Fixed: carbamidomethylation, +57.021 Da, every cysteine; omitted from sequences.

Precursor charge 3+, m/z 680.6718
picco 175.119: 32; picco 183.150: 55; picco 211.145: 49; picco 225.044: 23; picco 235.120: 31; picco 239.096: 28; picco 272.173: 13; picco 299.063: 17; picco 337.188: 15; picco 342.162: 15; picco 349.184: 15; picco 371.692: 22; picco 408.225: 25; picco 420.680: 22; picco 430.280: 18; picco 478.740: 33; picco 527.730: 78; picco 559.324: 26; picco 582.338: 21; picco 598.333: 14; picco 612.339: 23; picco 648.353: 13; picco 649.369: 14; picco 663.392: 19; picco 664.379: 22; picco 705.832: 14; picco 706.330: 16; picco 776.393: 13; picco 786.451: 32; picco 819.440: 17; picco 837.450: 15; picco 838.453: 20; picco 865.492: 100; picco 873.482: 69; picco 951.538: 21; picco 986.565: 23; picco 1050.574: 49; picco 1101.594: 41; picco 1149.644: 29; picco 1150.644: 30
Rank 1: HRS[Phospho]IHEVDISNLEAALR
Chance of being right: 99%
Mods: phosphorylation on S3; Chemical formula: C83H139N28O30P; Order not shown by the fragments: H1-E6, N11-L12, A14-L16
Annotation: y1 at 175.119 | y4 at 430.280 | y5 at 559.324 | y7 at 786.451 | y8 at 873.482 | y9 at 986.565 | y10 at 1101.594 | b6++ at 420.680 | b8++ at 527.730 | b6-H3PO4++ at 371.692 | b8-H3PO4++ at 478.740

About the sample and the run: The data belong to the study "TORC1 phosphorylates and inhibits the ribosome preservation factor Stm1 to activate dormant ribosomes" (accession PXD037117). The study covers Saccharomyces cerevisiae and Homo sapiens. Recorded for this sample: extract: phosphopeptides (Fe(III)-IMAC enrichment). Data were collected on Orbitrap Fusion Lumos.